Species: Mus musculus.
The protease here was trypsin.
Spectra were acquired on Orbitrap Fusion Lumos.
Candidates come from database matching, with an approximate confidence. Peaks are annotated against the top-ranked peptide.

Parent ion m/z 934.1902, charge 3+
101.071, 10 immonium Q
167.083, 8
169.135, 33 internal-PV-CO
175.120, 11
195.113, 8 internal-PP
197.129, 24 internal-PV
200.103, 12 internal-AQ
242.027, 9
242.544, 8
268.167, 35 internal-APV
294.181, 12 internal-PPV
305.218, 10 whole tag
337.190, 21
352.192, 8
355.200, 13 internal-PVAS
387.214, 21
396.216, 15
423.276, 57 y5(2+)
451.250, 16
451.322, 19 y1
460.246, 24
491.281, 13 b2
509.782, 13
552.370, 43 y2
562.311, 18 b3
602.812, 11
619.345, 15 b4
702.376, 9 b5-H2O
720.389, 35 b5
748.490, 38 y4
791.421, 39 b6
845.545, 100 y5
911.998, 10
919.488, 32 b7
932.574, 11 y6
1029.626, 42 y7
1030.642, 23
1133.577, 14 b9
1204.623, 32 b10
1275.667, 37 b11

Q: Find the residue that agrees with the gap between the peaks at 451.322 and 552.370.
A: gap=101.048; residue=threonine (T); residue mass=101.048

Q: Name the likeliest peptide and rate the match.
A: (tmtpro)-DAAGTAQVDAAPVASAAPSPPVTK(tmtpro) [0.99]

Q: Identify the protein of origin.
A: Tubulin-specific chaperone C (Tbcc, A0A0R4J0M1), residues 144 to 167.

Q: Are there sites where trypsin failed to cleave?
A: None were missed.

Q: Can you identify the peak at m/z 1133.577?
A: The annotation at m/z 1133.577 is b9, which stands for the first 9 residues (DAAGTAQVD), charge 1+.

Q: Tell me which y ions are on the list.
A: y1, y2, y4, y5, y6 and y7.